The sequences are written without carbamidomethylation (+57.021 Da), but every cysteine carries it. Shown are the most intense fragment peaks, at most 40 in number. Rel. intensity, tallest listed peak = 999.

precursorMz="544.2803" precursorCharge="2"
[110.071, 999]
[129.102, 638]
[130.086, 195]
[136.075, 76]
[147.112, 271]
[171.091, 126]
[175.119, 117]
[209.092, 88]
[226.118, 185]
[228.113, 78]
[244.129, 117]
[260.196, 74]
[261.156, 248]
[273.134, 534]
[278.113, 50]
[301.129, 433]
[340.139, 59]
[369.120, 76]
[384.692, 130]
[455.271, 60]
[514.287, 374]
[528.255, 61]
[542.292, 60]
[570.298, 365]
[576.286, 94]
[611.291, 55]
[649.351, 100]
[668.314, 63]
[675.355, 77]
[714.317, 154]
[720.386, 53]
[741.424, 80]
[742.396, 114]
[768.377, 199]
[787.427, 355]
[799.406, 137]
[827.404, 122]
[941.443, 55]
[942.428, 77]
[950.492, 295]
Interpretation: HYGGLT[Formyl]GLNK
Certainty: likely
Fragment ions: 110.071: imm H, 129.102: y1-H2O, 130.086: y1-NH3, 136.075: imm Y, 147.112: y1, 244.129: y2-NH3, 261.156: y2, 273.134: a2, 278.113: internal YGG, 301.129: b2, 340.139: b3-H2O, 528.255: b5, 542.292: y5-H2O, 714.317: b7, 787.427: y8, 799.406: a8, 827.404: b8, 941.443: b9, 950.492: y9

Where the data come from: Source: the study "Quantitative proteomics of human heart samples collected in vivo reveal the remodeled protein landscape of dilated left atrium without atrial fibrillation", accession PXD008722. The material is from Homo sapiens. The sample: material: right atrium biopsy; clinical group: mitral valve regurgitation; fraction: 4. Digestion enzyme: trypsin. Tandem mass spectra were obtained on Q Exactive by means of HCD fragmentation.